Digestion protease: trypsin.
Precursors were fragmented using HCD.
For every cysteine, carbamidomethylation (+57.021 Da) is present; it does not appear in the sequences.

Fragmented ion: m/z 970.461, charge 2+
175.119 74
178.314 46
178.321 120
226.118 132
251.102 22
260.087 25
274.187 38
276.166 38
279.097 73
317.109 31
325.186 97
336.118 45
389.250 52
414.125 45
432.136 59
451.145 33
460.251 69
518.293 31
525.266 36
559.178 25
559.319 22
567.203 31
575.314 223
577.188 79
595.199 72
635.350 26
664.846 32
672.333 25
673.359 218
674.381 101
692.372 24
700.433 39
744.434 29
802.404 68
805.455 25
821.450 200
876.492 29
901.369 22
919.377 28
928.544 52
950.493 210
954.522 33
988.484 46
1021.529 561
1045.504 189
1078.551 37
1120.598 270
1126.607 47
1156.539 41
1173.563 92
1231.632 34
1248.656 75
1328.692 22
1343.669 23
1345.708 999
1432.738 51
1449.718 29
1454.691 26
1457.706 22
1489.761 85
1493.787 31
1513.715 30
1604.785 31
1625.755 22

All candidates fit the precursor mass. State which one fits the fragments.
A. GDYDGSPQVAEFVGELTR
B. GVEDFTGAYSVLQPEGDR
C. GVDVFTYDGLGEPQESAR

Result: A, GDYDGSPQVAEFVGELTR. b and y ions with a match: 20 for A, 1 for B and 1 for C.

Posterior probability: 90%
Matched peaks:
* 175.119 = y1
* 226.118 = int. PQ
* 251.102 = int. DY-28
* 260.087 = int. DGS
* 276.166 = y2
* 279.097 = int. DY
* 325.186 = int. PQV
* 336.118 = b3
* 389.250 = y3
* 451.145 = b4
* 518.293 = y4
* 525.266 = int. PQVAE
* 567.203 = a6
* 575.314 = y5
* 577.188 = b6-18
* 595.199 = b6
* 664.846 = y12-17(2+)
* 672.333 = int. PQVAEF
* 673.359 = y12(2+)
* 674.381 = y6
* 821.450 = y7
* 901.369 = b9-18
* 919.377 = b9
* 950.493 = y8
* 1021.529 = y9
* 1120.598 = y10
* 1231.632 = y11-17
* 1248.656 = y11
* 1328.692 = y12-17
* 1345.708 = y12
* 1432.738 = y13
* 1489.761 = y14
* 1604.785 = y15